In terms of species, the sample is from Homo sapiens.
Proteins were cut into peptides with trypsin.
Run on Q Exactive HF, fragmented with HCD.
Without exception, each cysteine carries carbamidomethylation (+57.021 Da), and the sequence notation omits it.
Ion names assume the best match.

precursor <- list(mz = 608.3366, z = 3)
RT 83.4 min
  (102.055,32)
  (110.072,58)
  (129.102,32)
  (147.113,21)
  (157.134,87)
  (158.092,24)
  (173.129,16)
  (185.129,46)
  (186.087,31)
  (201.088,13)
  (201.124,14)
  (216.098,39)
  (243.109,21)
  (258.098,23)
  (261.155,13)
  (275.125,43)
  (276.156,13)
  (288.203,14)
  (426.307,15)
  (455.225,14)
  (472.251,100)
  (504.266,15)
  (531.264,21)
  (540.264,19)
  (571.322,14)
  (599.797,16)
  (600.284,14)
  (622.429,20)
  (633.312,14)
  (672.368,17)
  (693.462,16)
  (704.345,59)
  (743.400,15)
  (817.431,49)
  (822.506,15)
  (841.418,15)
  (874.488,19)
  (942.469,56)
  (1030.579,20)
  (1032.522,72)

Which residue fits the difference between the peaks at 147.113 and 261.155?
Gap: 114.042 | Match: asparagine (N) | Residue mass: 114.043

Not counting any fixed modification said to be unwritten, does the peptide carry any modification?
No, there is none to report.

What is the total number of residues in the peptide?
It contains 17 residues.

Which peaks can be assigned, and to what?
{"102.055": "E immonium", "129.102": "y1-H2O", "147.113": "y1", "261.155": "y2", "426.307": "b4", "455.225": "y4-NH3", "472.251": "y4", "571.322": "y5", "622.429": "b6", "672.368": "y6", "693.462": "b7", "743.400": "y7", "822.506": "b8"}

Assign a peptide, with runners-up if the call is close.
KLIAPVAEEEATVPNNK
Match confidence: 99%

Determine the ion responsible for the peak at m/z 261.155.
The ion at m/z 261.155 is y2, corresponding to the last 2 residues (NK), charge 1+.

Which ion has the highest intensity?
That's y4 at m/z 472.251, in other words the last 4 residues (PNNK), charge 1+.